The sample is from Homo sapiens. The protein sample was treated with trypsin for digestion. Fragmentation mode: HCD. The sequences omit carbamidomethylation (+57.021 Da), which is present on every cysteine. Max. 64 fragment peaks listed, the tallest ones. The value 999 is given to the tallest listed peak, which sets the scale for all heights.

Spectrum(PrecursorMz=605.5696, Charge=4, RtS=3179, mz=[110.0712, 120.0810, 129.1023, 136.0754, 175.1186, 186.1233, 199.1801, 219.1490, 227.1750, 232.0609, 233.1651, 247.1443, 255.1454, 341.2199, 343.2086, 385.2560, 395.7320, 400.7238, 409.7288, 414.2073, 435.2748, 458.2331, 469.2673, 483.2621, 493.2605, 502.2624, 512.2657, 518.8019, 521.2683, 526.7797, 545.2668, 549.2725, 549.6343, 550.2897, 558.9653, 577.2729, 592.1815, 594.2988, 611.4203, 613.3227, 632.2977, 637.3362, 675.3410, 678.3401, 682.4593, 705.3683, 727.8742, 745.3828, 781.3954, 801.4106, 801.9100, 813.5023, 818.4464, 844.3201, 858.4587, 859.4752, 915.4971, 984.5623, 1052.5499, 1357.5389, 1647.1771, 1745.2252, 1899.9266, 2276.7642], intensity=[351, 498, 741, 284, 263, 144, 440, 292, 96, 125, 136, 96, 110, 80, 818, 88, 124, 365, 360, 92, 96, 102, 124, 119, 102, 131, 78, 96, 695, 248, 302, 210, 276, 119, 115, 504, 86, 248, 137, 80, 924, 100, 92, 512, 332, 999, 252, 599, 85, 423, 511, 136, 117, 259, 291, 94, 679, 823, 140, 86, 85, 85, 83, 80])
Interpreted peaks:
- y1 +R, 175.12
- y3 +AP, 343.21
- y4 +D, 458.23
- y5 +S, 545.27
- y6 +S, 632.30
- y7 +L, 745.38
- y8 +L, 858.46
- y9 +G, 915.50
- y10 +H, 1052.55
- y10++, 526.78
- y13++ +MAT, 678.34
- y14++ +V, 727.87
- y15++ +F, 801.41
- b4, 414.21
- b5 +Y, 577.27
- b6 +K, 705.37
- b7 +I, 818.45
- b7++, 409.73
- b8++ +F, 483.26
- b13+++, 502.26
- b14++ +G, 781.40
- b14+++, 521.27
- b15+++ +L, 558.97
- y2-NH3, 255.15
- b7-H2O++, 400.72
- LL-CO internal, 199.18
- FV-CO internal, 219.15
- LL internal, 227.18
- FV internal, 247.14
- imm H, 110.07
- imm F, 120.08
- imm Y, 136.08
- y15++ iso1, 801.91
Match: ERGAYKIFVMATHGLLSSDAPR
How sure: secure
Competing matches: none found
Modifications: none; Formula: C107H171N31O31S; Explained intensity: 69%; Bonds covered: 15 of 21; Protein: Phosphoribosyl pyrophosphate synthase-associated protein 2 (PRPSAP2, O60256); Protein positions: 287-308; Observed mass: 2418.249 Da